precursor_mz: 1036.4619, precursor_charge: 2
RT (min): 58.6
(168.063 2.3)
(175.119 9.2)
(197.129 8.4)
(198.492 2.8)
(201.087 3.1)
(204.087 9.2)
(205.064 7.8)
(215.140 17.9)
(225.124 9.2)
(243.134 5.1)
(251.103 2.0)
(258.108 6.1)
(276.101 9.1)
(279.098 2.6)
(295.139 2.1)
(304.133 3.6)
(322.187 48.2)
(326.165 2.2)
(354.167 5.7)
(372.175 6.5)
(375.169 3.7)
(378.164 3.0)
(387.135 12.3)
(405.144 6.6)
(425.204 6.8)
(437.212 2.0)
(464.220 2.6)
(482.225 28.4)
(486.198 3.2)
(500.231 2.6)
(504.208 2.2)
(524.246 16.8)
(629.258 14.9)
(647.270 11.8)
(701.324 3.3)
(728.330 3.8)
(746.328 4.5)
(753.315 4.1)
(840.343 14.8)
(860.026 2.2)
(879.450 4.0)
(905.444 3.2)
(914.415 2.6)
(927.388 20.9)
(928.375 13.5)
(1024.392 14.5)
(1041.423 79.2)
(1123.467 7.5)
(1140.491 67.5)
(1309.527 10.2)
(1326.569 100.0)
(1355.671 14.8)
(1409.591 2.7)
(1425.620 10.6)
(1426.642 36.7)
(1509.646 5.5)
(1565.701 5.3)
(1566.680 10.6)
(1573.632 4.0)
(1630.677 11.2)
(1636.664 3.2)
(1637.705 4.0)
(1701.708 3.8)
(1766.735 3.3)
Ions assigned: y1+ 175.119, y2+ 322.187, y3+ 437.212, y4+ 524.246, y6+ 753.315, y7+ 840.343, y8+ 927.388, y9+ 1041.423, y10+ 1140.491, y11+ 1326.569, b2+ 243.134, b3+ 372.175, b5+ 500.231, b6+ 647.270, y9-NH3+ 1024.392, y10-NH3+ 1123.467, y14-CH4SO+ 1565.701, b2-H2O+ 225.124, b3-H2O+ 354.167, b4-H2O+ 425.204, b5-H2O+ 482.225, b6-H2O+ 629.258, b7-H2O+ 728.330, b8-H2O+ 914.415, a2+ 215.140, int(EA) 201.087, int(GM(ox)) 205.064, int(EAG) 258.108, int(AGM(ox)) 276.101, int(GM(ox)V) 304.133, int(AGM(ox)V) 375.169, int(EAGM(ox)) 405.144
Call: EIEAGM(ox)VWVNSSNDSDFR, probability 90%
Calculated monoisotopic mass: 2070.8953 Da; Mass error: +6.7 ppm; Share of listed intensity explained: 73%; Bonds covered: 14 of 17; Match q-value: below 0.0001; Source protein: aldehyde dehydrogenase (NAD(+)) (SMACR_06449, A0A8S8ZH80); Protein positions: 493-510; Protein's organism: Sordaria macrospora; Measured neutral mass: 2070.909 Da; Stretches of unproven order: E1-I2, A4-G5, N13-D14

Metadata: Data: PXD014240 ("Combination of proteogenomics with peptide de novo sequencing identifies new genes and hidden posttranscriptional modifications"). Taxonomy: Sordaria macrospora. Proteogenomics study refining the genome annotation of the model fungus Sordaria macrospora by combining database searches, six-frame translation and de novo peptide sequencing. Wild-type mycelium was grown in different media (BMM, CM, SWG) and for different times (2 to 7 days) to cover developmental and physiological states, including detection of A-to-I RNA editing events. Sample conditions: strain: R19027 (wild type); genotype: wild type; genome: PRJNA391581; material: mycelium; time: 7 days; medium: BMM liquid medium; method: trypsin digestion, pH 8. Proteins were proteolysed with trypsin.